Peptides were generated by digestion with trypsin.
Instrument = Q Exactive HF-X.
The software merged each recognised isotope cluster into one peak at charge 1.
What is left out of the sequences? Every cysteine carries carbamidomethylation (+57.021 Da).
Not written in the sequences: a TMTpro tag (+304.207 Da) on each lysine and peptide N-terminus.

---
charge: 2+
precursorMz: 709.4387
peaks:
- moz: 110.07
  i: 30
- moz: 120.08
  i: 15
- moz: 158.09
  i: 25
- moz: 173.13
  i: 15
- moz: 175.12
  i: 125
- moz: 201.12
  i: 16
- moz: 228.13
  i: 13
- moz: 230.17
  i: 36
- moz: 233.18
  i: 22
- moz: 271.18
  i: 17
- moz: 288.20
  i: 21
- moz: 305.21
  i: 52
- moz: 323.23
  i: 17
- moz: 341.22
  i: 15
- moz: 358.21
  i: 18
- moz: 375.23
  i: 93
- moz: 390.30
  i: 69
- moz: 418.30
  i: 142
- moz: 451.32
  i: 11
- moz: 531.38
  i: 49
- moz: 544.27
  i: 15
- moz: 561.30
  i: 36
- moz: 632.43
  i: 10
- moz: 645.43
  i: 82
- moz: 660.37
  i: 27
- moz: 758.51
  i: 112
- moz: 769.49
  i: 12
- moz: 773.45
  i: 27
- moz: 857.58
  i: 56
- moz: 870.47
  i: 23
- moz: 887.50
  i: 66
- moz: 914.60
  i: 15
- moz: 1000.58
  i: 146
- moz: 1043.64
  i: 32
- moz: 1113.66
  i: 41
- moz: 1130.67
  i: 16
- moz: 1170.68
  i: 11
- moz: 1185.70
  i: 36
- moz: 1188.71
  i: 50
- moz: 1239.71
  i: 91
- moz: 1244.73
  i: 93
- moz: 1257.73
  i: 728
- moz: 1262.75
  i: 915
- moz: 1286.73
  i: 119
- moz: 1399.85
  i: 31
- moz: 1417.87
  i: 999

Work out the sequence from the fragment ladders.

Charge 2+ and m/z 709.4387 put the neutral mass of the precursor at 1416.863 Da.

y-ion ladder, read starting at the C-terminus, from H2O plus a proton (19.018):
y1 175.12: +156.10 = R
y2 288.20: +113.08 = L/I
y3 375.23: +87.03 = S
y? 561.30: +186.07 = a gap that could be W, or A + D, or E + G
y? 660.37: +99.07 = V
y? 773.45: +113.08 = L/I
y? 887.50: +114.05 = N
y? 1000.58: +113.08 = L/I
From the end of the y ladder to the whole peptide (MH+): 417.29 = L/I with the terminal +304.21

b series (read from the N-terminus; start 1.007, a proton):
b1 418.30: +417.29 = L/I with the terminal +304.21
b2 531.38: +113.08 = L/I
b3 645.43: +114.05 = N
b4 758.51: +113.08 = L/I
b5 857.58: +99.07 = V
b6 914.60: +57.02 = G
b7 1043.64: +129.04 = E
b8 1130.67: +87.03 = S
Between the last b ion and the whole peptide (MH+ - H2O): 269.19 = a gap that could be L/I + R

IINLVGESLR, calculated mass 1416.863 Da, is the peptide that was matched. Telling L from I takes more than these masses.

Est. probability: 99%
What each peak is: 175.12 y1, 288.20 y2, 375.23 y3, 561.30 y5, 660.37 y6, 773.45 y7, 887.50 y8, 1000.58 y9, 418.30 b1, 531.38 b2, 645.43 b3, 758.51 b4, 857.58 b5, 914.60 b6, 1043.64 b7, 1130.67 b8, 158.09 y1-NH3, 271.18 y2-NH3, 358.21 y3-NH3, 544.27 y5-NH3, 870.47 y8-NH3, 390.30 a1, 1417.87 precursor, 341.22 int(INL), 305.21 whole tag